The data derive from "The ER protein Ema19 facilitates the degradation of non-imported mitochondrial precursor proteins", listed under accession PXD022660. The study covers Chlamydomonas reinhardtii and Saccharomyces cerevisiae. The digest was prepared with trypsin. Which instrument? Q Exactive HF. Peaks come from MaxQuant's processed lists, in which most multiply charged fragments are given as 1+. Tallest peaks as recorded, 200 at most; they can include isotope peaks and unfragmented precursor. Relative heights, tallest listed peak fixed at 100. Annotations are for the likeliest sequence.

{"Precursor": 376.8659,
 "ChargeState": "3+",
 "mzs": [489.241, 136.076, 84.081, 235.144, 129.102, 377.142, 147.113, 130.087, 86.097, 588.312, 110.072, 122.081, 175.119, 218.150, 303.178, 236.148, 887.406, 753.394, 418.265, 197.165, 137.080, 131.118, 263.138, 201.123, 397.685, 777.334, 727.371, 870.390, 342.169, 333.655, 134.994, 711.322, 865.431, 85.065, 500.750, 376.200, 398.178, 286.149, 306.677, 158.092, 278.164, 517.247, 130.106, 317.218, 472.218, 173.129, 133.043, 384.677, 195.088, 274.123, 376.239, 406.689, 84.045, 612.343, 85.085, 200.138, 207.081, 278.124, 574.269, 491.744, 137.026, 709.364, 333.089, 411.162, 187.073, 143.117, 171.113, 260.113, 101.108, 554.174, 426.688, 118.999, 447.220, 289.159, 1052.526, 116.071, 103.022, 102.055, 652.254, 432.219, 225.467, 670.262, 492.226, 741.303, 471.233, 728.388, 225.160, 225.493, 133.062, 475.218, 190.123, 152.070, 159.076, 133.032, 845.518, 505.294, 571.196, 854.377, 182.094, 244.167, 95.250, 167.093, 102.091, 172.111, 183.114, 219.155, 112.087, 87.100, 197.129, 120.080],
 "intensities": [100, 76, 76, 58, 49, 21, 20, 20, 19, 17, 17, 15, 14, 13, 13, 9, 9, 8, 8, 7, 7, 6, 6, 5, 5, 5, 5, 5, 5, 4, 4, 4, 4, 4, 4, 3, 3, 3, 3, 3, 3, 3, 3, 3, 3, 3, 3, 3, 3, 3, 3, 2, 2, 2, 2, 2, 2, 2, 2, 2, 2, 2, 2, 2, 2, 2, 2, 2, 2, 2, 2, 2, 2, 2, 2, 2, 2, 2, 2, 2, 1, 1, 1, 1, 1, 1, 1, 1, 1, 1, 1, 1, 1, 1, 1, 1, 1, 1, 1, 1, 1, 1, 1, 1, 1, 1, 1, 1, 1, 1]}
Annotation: 147.113: y1 +K | 218.150: y2 +A | 317.218: y3 +V | 418.265: y4 +T | 278.164: y5^2+ +H | 612.343: y6 +G | 306.677: y6^2+ | 727.371: y7 +D | 887.406: y8 +C[Carbamidomethyl] | 500.750: y9^2+ +L | 517.247: b4 | 574.269: b5 +G | 711.322: b6 +H | 406.689: b7^2+ +T | 491.744: b9^2+ +VA | 129.102: y1-H2O | 130.087: y1-NH3 | 200.138: y2-H2O | 201.123: y2-NH3 | 709.364: y7-H2O | 870.390: y8-NH3 | 492.226: y9-NH3^2+ | 225.160: b2-NH3 | 397.685: b7-H2O^2+ | 398.178: b7-NH3^2+ | 447.220: b8-H2O^2+ | 101.108: a1 | 333.089: int(C[Carbamidomethyl]DG) | 411.162: int(DGHT) | 84.081: immonium K-NH3 | 86.097: immonium L/I | 110.072: immonium H | 133.043: immonium C(cam) | 85.085: immonium K-NH3 isotope | 87.100: immonium L/I isotope | 130.106: y1-H2O isotope | 219.155: y2 isotope
ID: KLC[Carbamidomethyl]DGHTVAK [99%]
PTMs: carbamidomethylation on C3 | Protein match: Phosphatidylglycerol phospholipase C (PGC1, Q08959) | Measured neutral mass: 1127.576 Da